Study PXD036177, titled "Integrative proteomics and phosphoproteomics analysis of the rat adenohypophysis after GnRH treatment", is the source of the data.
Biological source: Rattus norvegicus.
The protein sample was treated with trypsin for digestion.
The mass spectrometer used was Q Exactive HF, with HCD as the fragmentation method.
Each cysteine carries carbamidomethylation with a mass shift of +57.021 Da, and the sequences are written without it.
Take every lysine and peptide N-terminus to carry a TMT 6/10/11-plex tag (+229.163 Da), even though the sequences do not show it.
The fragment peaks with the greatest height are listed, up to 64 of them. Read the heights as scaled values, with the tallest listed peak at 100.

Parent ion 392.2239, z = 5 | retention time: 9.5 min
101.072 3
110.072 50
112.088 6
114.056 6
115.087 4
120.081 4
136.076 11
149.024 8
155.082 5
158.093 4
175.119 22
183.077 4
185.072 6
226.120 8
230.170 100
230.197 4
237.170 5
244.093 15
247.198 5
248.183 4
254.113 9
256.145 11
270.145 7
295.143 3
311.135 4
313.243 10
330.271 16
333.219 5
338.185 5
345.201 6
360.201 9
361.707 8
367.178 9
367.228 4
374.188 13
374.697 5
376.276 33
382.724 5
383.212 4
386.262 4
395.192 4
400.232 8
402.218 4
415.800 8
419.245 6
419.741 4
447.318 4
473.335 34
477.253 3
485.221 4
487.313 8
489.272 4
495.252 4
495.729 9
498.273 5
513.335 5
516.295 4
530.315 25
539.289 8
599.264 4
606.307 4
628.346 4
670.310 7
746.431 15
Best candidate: DGHYSNSHKPK [0.99]
Modifications: only the fixed ones
Elemental formula: C78[13C]12H140N21[15N]3O24
Precursor mass error: +2.3 ppm
Share of listed intensity explained: 45%
Backbone bonds with an ion: 8 of 10
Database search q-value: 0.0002
Protein's organism: Rattus norvegicus
Residues the ladder does not order: Y4-S5, N6-S7
Annotated peaks: 110.072 is H immonium | 136.076 is Y immonium | 230.170 is cleaved tag | 237.170 is y2++ | 270.145 is b3++ | 345.201 is b1 | 376.276 is y1 | 395.192 is b5++ | 402.218 is b2 | 415.800 is y3++ | 473.335 is y2 | 495.729 is b7++ | 539.289 is b3